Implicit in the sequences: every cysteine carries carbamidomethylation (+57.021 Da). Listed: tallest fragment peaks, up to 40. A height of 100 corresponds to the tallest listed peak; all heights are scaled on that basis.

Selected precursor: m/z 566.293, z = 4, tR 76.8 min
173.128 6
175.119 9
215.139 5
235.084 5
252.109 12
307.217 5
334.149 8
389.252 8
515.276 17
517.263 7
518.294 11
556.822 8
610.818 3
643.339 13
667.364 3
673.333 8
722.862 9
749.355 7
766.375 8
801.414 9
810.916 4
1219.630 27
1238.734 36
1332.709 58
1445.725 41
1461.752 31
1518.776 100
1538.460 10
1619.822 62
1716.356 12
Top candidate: QRVMQTGELTRTEVDELTR - very strong, 99%
Mods: none
Elemental formula: C92H160N30O34S
Calculated mass: 2261.1434 Da
Explained intensity: 66%
Residues the ladder does not order: Q1-M4, T10-D15, L17-T18
Ion assignments: 175.119: y1; 215.139: int(LT); 389.252: y3; 515.276: b4; 518.294: y4; 643.339: b5; 722.862: y12-NH3^2+; 801.414: b7; 1219.630: y10; 1332.709: y11; 1461.752: y12; 1518.776: y13; 1619.822: y14

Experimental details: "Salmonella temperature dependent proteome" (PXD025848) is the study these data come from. Material from Salmonella enterica subsp. enterica serovar Typhimurium str. 14028S was analysed. Experimental condition: strain: 14028s (NCTC 12023); genotype: wild type; material: whole cell lysate; treatment: growth temperature 20 °C; medium: LB medium. Peptides were produced with trypsin as the protease. Measured on Q Exactive.